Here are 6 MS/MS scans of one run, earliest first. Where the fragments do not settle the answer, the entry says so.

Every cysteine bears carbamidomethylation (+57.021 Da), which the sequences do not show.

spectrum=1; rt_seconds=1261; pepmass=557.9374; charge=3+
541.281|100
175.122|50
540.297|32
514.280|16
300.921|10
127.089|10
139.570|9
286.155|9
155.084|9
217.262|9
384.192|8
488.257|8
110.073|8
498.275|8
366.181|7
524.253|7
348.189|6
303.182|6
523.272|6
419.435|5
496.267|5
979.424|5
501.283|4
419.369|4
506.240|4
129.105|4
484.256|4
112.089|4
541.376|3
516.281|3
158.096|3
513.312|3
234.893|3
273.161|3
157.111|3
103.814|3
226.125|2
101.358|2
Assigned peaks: none made
Best candidate: not identified

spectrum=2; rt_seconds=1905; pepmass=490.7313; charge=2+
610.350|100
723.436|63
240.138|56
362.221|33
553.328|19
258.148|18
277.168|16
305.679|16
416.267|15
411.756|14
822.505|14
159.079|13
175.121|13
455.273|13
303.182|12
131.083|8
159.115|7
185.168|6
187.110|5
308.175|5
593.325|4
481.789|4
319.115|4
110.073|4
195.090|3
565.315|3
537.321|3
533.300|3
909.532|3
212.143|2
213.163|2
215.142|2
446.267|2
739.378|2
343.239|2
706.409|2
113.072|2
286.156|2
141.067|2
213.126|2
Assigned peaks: none made
Best candidate: not identified

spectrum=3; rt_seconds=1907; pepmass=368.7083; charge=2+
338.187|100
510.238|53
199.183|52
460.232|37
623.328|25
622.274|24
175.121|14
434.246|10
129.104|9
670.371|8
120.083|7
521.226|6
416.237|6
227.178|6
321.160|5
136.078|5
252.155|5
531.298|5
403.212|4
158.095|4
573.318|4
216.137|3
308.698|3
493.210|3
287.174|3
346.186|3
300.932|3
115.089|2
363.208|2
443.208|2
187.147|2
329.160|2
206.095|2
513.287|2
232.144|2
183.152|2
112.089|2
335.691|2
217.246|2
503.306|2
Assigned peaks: none made
Best candidate: no reliable match

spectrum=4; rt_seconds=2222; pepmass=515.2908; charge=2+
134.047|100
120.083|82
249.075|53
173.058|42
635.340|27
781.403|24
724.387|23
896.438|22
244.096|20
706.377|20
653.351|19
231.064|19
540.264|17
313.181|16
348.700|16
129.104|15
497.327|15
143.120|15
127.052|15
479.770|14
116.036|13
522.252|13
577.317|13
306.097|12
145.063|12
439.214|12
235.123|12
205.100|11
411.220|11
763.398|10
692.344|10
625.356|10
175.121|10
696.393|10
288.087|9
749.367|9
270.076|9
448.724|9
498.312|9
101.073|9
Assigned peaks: 479.770 is y9²⁺
Best candidate: APQLSTDGLK
Certainty: about even, 50%

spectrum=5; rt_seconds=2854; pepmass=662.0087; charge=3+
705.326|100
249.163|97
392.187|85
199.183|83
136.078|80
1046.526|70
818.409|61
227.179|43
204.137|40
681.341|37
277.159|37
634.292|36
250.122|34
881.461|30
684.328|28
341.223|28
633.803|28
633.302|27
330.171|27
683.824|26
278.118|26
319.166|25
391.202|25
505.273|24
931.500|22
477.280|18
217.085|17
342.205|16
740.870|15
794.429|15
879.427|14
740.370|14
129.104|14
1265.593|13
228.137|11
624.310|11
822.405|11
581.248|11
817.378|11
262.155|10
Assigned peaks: none made
Best candidate: no confident match

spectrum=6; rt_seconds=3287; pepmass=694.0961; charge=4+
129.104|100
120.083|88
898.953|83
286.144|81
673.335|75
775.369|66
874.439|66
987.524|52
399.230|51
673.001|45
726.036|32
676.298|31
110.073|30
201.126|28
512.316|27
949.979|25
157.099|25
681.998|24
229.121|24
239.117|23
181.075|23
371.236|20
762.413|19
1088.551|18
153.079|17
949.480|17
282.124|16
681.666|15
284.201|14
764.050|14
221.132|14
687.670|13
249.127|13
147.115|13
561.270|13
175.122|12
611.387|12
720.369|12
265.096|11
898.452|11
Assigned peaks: none made
Best candidate: no reliable match

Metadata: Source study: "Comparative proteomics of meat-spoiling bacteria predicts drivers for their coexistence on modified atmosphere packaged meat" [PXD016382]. The sample: material: bacterial cells; medium: meat simulation medium; time: exponential growth phase. Cleavage enzyme: trypsin. Measured on Q Exactive HF-X (HCD).